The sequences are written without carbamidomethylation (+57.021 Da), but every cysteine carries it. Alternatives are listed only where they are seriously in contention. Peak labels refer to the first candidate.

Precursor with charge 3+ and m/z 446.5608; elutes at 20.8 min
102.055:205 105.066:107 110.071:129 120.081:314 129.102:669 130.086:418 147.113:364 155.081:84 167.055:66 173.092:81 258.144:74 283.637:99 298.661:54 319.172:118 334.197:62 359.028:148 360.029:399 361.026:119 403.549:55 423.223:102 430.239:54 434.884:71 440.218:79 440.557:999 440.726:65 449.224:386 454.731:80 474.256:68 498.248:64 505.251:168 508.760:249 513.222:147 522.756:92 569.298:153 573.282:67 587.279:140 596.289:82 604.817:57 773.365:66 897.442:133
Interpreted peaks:
| m/z | ion |
|---|---|
| 147.113 | y1 +K |
| 423.223 | y3 +FE |
| 440.726 | y7++ |
| 505.251 | y8++ +E |
| 569.298 | y9++ +K |
| 604.817 | y10++ +A |
| 403.549 | y10+++ |
| 596.289 | b10++ |
| 129.102 | y1-H2O |
| 130.086 | y1-NH3 |
| 258.144 | y2-H2O |
| 440.218 | b4-H2O |
| 298.661 | b5-H2O++ |
| 897.442 | b8-H2O |
| 449.224 | b8-H2O++ |
| 522.756 | b9-H2O++ |
| 587.279 | b10-H2O++ |
| 102.055 | a1 |
| 173.092 | a2 |
| 440.557 | precursor-H2O+++ |
| 120.081 | imm F |
Top candidate: EAKERVSDFEK
P(correct): 0.99
Precursor mass error: -1.3 ppm | Explained intensity: 68% | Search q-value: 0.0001 | Protein: Optineurin (OPTN, Q96CV9) | Position in protein: 256-266 | Protein's organism: Homo sapiens | Order not shown by the fragments: R5-D8, F9-E10

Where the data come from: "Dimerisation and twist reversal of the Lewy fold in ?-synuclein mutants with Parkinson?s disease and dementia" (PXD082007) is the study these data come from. Organism(s): Homo sapiens. Digestion enzyme: trypsin. Frag. method: HCD.